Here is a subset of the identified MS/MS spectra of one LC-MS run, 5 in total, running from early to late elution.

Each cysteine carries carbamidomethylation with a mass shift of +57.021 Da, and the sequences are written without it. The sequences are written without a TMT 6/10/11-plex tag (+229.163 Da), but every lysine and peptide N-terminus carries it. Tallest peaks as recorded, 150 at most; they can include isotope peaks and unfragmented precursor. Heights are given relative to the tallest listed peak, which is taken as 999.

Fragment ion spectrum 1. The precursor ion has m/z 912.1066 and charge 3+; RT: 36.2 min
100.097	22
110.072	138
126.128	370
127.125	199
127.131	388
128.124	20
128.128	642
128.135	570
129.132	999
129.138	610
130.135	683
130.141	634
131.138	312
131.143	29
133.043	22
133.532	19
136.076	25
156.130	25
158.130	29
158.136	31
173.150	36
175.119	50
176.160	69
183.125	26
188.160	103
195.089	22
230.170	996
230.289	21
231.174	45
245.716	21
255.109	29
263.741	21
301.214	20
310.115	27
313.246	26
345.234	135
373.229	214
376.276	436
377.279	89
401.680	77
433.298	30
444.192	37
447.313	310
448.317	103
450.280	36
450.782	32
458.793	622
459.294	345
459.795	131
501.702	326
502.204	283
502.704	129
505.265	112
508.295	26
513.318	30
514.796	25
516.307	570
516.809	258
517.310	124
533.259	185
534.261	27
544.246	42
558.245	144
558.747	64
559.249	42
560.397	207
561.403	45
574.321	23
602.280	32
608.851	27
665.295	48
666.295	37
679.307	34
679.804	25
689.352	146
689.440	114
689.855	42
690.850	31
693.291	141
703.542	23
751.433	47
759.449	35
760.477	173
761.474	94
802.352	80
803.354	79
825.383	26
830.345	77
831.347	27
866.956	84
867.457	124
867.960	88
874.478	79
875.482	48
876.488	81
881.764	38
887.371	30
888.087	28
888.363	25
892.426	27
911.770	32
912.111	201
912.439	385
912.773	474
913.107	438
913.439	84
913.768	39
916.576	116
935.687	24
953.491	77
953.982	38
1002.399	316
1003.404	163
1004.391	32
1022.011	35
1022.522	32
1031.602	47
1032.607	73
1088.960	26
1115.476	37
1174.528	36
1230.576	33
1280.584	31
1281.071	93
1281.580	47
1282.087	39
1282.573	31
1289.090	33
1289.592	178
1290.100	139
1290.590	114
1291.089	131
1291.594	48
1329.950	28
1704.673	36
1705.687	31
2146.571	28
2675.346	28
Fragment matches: y1 +K 376.276 | y2 +A 447.313 | y3 +L 560.397 | y4 +E 689.440 | y5 +A 760.477 | y6 +R 916.576 | y6++ 458.793 | y7 +D 1031.602 | y7++ 516.307 | y10++ +CAD 689.352 | y13++ +LLE 866.956 | b1 +E(+14.02) 373.229 | b2 +C 533.259 | b3 +C 693.291 | b4 +H 830.345 | b5 +G 887.371 | b5++ 444.192 | b6 +D 1002.399 | b6++ 501.702 | b7 +L 1115.476 | b7++ 558.245 | b9++ +LE 679.307 | y6-NH3++ 450.280 | a1 345.234 | a2 505.265 | a3 665.295 | a4 802.352 | prec+++ 912.111 | int(HG) 195.089 | int(HGD) 310.115 | Imm-H 110.072 | Imm-C(cam) 133.043 | tag ion 230.170 | reporter ion 126.128 | reporter ion 127.125 | reporter ion 127.131 | reporter ion 128.124 | reporter ion 128.128 | reporter ion 128.135 | reporter ion 129.132 | reporter ion 129.138 | reporter ion 130.135 | reporter ion 130.141 | reporter ion 131.138 | reporter ion 131.143 | tag ion isotope 231.174 | y1 isotope 377.279 | y2 isotope 448.317 | y6-NH3++ isotope 450.782 | y6++ isotope 459.294 | y6++ 2nd isotope 459.795 | b6++ isotope 502.204 | b6++ 2nd isotope 502.704 | y7++ isotope 516.809 | y7++ 2nd isotope 517.310 | b2 isotope 534.261 | b7++ isotope 558.747 | b7++ 2nd isotope 559.249 | y3 isotope 561.403 | a3 isotope 666.295 | b9++ isotope 679.804 | y10++ isotope 689.855 | y5 isotope 761.474 | a4 isotope 803.354 | b4 isotope 831.347 | y13++ isotope 867.457 | y13++ 2nd isotope 867.960 | prec+++ isotope 912.439 | prec+++ 2nd isotope 912.773 | prec+++ 3rd isotope 913.107 | b6 isotope 1003.404
Match: E(+14.02)CCHGDLLECADDRAELAK
Chance of being right: 0.90
Bonds covered: 15 of 18; Protein: Albumin (Alb, P07724); Protein positions: 268-286; Taxon: Mus musculus; Observed mass: 2733.298 Da; Order taken from the database: L8-E9, C10-D12

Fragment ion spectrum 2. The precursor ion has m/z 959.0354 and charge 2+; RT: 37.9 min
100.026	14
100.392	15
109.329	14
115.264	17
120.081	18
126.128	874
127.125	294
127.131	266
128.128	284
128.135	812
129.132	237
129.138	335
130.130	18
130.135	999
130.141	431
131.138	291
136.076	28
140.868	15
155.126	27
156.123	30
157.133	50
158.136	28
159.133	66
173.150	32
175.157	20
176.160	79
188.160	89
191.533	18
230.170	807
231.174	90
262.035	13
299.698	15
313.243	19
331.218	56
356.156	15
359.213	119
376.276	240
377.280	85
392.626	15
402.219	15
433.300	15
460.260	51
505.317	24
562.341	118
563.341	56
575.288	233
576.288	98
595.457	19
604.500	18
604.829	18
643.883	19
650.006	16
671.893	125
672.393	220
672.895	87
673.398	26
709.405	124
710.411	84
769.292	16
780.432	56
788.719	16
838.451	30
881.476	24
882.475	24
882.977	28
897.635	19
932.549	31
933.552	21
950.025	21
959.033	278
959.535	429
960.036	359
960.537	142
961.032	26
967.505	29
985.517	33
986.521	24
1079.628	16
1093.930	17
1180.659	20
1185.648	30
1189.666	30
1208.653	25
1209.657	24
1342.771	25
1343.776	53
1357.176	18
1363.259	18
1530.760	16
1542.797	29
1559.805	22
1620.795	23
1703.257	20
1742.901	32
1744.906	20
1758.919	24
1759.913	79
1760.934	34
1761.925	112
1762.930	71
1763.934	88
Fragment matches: y1 +K 376.276 | y2 +E 505.317 | y3 +G 562.341 | y4 +F 709.405 | y5 +E 838.451 | y6 +F 985.517 | y7 +K 1342.771 | y7++ 671.893 | b1 +E 359.213 | b2 +T 460.260 | b3 +D 575.288 | b4 +K 932.549 | b5 +F 1079.628 | b6 +E 1208.653 | b6++ 604.829 | y6-H2O 967.505 | a1 331.218 | a6 1180.659 | prec-H2O++ 950.025 | prec++ 959.033 | Imm-F 120.081 | tag ion 230.170 | reporter ion 126.128 | reporter ion 127.125 | reporter ion 127.131 | reporter ion 128.128 | reporter ion 128.135 | reporter ion 129.132 | reporter ion 129.138 | reporter ion 130.130 | reporter ion 130.135 | reporter ion 130.141 | reporter ion 131.138 | tag ion isotope 231.174 | y1 isotope 377.280 | y3 isotope 563.341 | b3 isotope 576.288 | y4 isotope 710.411 | b4 isotope 933.552 | prec++ isotope 959.535 | prec++ 2nd isotope 960.036 | prec++ 3rd isotope 960.537 | y6 isotope 986.521 | b6 isotope 1209.657
Match: ETDKFEFGEK
Chance of being right: 0.99
Bonds covered: 9 of 9; Protein: Troponin T, fast skeletal muscle (Tnnt3, Q9QZ47); Protein positions: 225-234; Taxon: Mus musculus; Observed mass: 1916.056 Da; Order taken from the database: none

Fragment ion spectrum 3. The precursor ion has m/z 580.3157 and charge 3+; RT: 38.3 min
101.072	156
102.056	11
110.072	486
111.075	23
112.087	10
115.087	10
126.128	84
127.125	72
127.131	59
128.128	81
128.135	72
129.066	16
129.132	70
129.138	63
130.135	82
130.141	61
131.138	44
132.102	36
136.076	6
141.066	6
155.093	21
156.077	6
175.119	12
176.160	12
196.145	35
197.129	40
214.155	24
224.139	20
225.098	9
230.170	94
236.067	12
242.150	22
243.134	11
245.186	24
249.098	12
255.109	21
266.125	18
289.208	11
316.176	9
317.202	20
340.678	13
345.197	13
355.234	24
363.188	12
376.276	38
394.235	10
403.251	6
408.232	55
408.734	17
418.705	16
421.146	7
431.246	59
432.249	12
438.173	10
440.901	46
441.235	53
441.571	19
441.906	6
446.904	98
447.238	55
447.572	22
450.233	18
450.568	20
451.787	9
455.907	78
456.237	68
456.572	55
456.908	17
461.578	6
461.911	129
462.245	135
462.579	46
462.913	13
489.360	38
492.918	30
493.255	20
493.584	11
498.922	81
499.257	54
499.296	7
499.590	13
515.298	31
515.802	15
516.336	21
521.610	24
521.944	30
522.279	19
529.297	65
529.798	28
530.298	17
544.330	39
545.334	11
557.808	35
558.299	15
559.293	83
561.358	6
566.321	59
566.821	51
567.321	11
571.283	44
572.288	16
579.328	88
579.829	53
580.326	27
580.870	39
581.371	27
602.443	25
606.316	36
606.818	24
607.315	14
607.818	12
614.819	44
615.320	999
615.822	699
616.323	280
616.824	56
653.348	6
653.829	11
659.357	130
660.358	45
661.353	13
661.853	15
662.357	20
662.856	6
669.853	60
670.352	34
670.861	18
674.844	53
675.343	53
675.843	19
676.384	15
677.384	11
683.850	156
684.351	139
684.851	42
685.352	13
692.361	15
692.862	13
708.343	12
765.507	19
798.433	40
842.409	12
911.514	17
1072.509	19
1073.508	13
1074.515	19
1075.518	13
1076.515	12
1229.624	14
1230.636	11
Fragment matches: y1 +L 132.102 | y2 +L 245.186 | b1 +S 317.202 | b2 +N 431.246 | b3 +I 544.330 | b4 +D 659.357 | b5++ +R 408.232 | b7++ +LE 529.297 | b8++ +G 557.808 | b9 +D 1229.624 | b9++ 615.320 | b10++ +H 683.850 | y3-H2O 355.234 | b5-NH3 798.433 | b6-NH3 911.514 | b9-H2O++ 606.316 | b10-H2O++ 674.844 | a1 289.208 | a2 403.251 | a3 516.336 | int(QL-CO) 214.155 | int(QL) 242.150 | int(LE) 243.134 | int(HQ) 266.125 | int(GDHQ) 438.173 | Imm-Q 101.072 | Imm-E 102.056 | Imm-H 110.072 | Imm-R-NH3 112.087 | tag ion 230.170 | reporter ion 126.128 | reporter ion 127.125 | reporter ion 127.131 | reporter ion 128.128 | reporter ion 128.135 | reporter ion 129.132 | reporter ion 129.138 | reporter ion 130.135 | reporter ion 130.141 | reporter ion 131.138 | Imm-H isotope 111.075 | b5++ isotope 408.734 | b2 isotope 432.249 | b7++ isotope 529.798 | b7++ 2nd isotope 530.298 | b3 isotope 545.334 | b9-H2O++ isotope 606.818 | b9-H2O++ 2nd isotope 607.315 | b9-H2O++ 3rd isotope 607.818 | b9++ isotope 615.822 | b9++ 2nd isotope 616.323 | b9++ 3rd isotope 616.824 | b4 isotope 660.358 | b10-H2O++ isotope 675.343 | b10-H2O++ 2nd isotope 675.843 | b10++ isotope 684.351 | b10++ 2nd isotope 684.851 | b10++ 3rd isotope 685.352 | b9 isotope 1230.636
Match: SNIDRLEGDHQLL
Chance of being right: 0.99
Bonds covered: 11 of 12; Protein: Alpha-actinin-3 (Actn3, O88990); Protein positions: 696-708; Taxon: Mus musculus; Observed mass: 1737.925 Da; Order taken from the database: L6-E7

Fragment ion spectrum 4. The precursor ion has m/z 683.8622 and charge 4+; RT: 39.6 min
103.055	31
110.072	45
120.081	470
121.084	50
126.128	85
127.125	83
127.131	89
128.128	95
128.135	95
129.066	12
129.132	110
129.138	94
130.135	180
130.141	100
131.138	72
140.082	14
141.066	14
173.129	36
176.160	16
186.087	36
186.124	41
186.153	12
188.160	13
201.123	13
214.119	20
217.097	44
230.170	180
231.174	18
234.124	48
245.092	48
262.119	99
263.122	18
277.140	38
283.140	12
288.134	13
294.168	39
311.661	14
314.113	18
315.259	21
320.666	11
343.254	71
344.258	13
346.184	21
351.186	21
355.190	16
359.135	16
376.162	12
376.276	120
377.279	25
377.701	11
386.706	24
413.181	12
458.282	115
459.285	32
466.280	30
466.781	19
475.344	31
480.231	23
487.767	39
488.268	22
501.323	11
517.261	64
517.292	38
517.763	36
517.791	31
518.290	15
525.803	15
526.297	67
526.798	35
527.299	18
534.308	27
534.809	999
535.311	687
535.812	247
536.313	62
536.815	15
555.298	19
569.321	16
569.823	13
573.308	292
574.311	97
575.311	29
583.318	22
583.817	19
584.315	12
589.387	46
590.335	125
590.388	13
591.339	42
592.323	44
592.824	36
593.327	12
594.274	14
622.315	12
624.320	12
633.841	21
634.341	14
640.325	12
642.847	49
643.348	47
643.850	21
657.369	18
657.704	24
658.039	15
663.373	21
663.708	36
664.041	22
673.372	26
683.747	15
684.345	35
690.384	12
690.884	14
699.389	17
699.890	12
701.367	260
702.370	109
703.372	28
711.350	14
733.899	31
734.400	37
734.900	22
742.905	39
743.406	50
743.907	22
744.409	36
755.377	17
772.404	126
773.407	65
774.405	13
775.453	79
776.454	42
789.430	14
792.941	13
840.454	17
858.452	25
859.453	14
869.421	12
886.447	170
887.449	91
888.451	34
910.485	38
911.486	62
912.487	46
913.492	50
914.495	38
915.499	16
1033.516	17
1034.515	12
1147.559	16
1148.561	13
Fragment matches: y1 +K 376.276 | y2 +V 475.344 | y3 +N 589.387 | y5 +GE 775.453 | y6++ +R 466.280 | y7++ +H 534.809 | y8++ +N(+0.98) 592.323 | y9++ +T 642.847 | y10++ +L 699.389 | y11++ +S 742.905 | b1 +L 343.254 | b2 +D 458.282 | b3 +D 573.308 | b4 +Q 701.367 | b5 +A 772.404 | b6 +N 886.447 | b7 +F 1033.516 | b8 +N 1147.559 | y7-H2O++ 525.803 | y7-NH3++ 526.297 | y8-H2O++ 583.318 | y9-H2O++ 633.841 | y10-H2O++ 690.384 | y11-H2O++ 733.899 | y13-H2O++ 840.454 | b3-H2O 555.298 | b5-NH3 755.377 | b6-NH3 869.421 | a1 315.259 | a4 673.372 | a5 744.409 | a6 858.452 | int(SL-CO) 173.129 | int(AN) 186.087 | int(NV-CO) 186.124 | int(SL) 201.123 | int(NV) 214.119 | int(NF-CO) 234.124 | int(NF) 262.119 | int(HR) 294.168 | int(HRG) 351.186 | int(NFN) 376.162 | int(HRGE) 480.231 | Imm-H 110.072 | Imm-F 120.081 | tag ion 230.170 | reporter ion 126.128 | reporter ion 127.125 | reporter ion 127.131 | reporter ion 128.128 | reporter ion 128.135 | reporter ion 129.132 | reporter ion 129.138 | reporter ion 130.135 | reporter ion 130.141 | reporter ion 131.138 | Imm-F isotope 121.084 | tag ion isotope 231.174 | int(NF) isotope 263.122 | b1 isotope 344.258 | y1 isotope 377.279 | b2 isotope 459.285 | y6++ isotope 466.781 | y7-NH3++ isotope 526.798 | y7-NH3++ 2nd isotope 527.299 | y7++ isotope 535.311 | y7++ 2nd isotope 535.812 | y7++ 3rd isotope 536.313 | b3 isotope 574.311 | b3 2nd isotope 575.311 | y8-H2O++ isotope 583.817 | y8-H2O++ 2nd isotope 584.315 | y3 isotope 590.388 | y8++ isotope 592.824 | y8++ 2nd isotope 593.327 | y9-H2O++ isotope 634.341 | y9++ isotope 643.348 | y9++ 2nd isotope 643.850 | y10-H2O++ isotope 690.884 | y10++ isotope 699.890 | b4 isotope 702.370 | b4 2nd isotope 703.372 | y11-H2O++ isotope 734.400 | y11-H2O++ 2nd isotope 734.900 | y11++ isotope 743.406 | y11++ 2nd isotope 743.907 | b5 isotope 773.407 | b5 2nd isotope 774.405 | y5 isotope 776.454 | a6 isotope 859.453 | b6 isotope 887.449 | b6 2nd isotope 888.451 | b7 isotope 1034.515 | b8 isotope 1148.561
Match: LDDQANFNVSLTN(+0.98)HRGENVK as its M+2 isotope
Chance of being right: 0.90
Bonds covered: 18 of 19; Protein: Titin (Ttn, A2ASS6); Protein positions: 14492-14511; Taxon: Mus musculus; Observed mass: 2731.420 Da (M+2 peak); Order taken from the database: G16-E17

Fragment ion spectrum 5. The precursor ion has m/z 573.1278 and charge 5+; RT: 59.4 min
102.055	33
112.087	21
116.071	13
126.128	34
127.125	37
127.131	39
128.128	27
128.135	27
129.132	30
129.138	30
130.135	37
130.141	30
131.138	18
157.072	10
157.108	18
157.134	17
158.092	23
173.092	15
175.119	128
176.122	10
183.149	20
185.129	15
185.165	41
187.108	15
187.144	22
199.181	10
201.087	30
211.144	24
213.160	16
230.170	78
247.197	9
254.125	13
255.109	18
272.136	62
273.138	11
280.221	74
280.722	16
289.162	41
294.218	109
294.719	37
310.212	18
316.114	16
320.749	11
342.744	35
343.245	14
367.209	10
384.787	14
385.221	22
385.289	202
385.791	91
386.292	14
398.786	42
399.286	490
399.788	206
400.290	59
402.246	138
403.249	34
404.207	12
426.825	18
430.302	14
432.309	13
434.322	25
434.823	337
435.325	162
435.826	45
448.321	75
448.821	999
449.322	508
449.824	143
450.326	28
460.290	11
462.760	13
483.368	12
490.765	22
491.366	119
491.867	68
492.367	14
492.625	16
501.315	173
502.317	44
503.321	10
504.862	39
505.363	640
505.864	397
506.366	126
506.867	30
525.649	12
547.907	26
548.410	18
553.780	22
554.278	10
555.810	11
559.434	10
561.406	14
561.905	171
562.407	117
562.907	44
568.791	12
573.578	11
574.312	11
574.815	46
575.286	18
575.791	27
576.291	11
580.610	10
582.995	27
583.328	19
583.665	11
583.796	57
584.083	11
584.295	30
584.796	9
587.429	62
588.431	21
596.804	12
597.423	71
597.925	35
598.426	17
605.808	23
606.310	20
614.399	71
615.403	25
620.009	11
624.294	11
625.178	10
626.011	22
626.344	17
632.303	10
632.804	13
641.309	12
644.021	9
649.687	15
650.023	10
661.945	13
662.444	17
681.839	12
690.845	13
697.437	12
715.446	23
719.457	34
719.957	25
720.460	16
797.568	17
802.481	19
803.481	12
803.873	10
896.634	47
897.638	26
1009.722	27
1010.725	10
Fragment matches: y1 +R 175.119 | y2 +N 289.162 | y3 +L 402.246 | y4 +V 501.315 | y5 +L 614.399 | y6 +T 715.446 | y7 +S 802.481 | y11++ 605.808 | b1 +K 587.429 | b1++ 294.218 | b2++ +P 342.744 | b3 +L 797.568 | b3++ 399.286 | b4 +V 896.634 | b4++ 448.821 | b5 +I 1009.722 | b5++ 505.363 | b6++ +I 561.905 | b7++ +A 597.423 | b8++ +E 661.945 | b9++ +D 719.457 | y1-H2O 157.108 | y1-NH3 158.092 | y2-NH3 272.136 | y3-NH3 385.221 | y6-H2O 697.437 | y10-NH3++ 568.791 | y11-H2O++ 596.804 | a1 559.434 | int(IA-CO) 157.134 | int(AE-CO) 173.092 | int(PL-CO) 183.149 | int(IA) 185.129 | int(LV-CO) 185.165 | int(AE) 201.087 | int(PL) 211.144 | int(LV) 213.160 | int(PLV) 310.212 | int(AED) 316.114 | Imm-E 102.055 | Imm-R-NH3 112.087 | tag ion 230.170 | reporter ion 126.128 | reporter ion 127.125 | reporter ion 127.131 | reporter ion 128.128 | reporter ion 128.135 | reporter ion 129.132 | reporter ion 129.138 | reporter ion 130.135 | reporter ion 130.141 | reporter ion 131.138 | y1 isotope 176.122 | y2-NH3 isotope 273.138 | b1++ isotope 294.719 | b2++ isotope 343.245 | b3++ isotope 399.788 | b3++ 2nd isotope 400.290 | y3 isotope 403.249 | b4++ isotope 449.322 | b4++ 2nd isotope 449.824 | b4++ 3rd isotope 450.326 | y4 isotope 502.317 | y4 2nd isotope 503.321 | b5++ isotope 505.864 | b5++ 2nd isotope 506.366 | b5++ 3rd isotope 506.867 | b6++ isotope 562.407 | b6++ 2nd isotope 562.907 | b1 isotope 588.431 | b7++ isotope 597.925 | b7++ 2nd isotope 598.426 | y11++ isotope 606.310 | y5 isotope 615.403 | b8++ isotope 662.444 | b9++ isotope 719.957 | b9++ 2nd isotope 720.460 | y7 isotope 803.481 | b4 isotope 897.638 | b5 isotope 1010.725
Match: KPLVIIAEDVDGEALSTLVLNR and a calcium ion in place of two protons (+37.947 Da), position not fixed by the fragments
Chance of being right: 0.90
Protein: 60 kDa heat shock protein, mitochondrial (Hspd1, P63038); Protein positions: 269-290; Taxon: Mus musculus; Observed mass: 2860.603 Da

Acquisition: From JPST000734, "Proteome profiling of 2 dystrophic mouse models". This sample is of Mus musculus origin. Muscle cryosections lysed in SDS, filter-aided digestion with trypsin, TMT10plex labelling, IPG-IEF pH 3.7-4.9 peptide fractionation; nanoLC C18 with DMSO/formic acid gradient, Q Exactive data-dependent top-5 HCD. Experimental condition: strain: C57BL/6 background; material: tibialis anterior muscle; health: mixed: healthy and Duchenne muscular dystrophy models; time: 80 weeks of age; multiplexed genotypes: wild type, mdx, mdx52 (3 mice each); fraction: IEF fraction 46. The protease here was trypsin. Data were collected with HCD fragmentation on Q Exactive.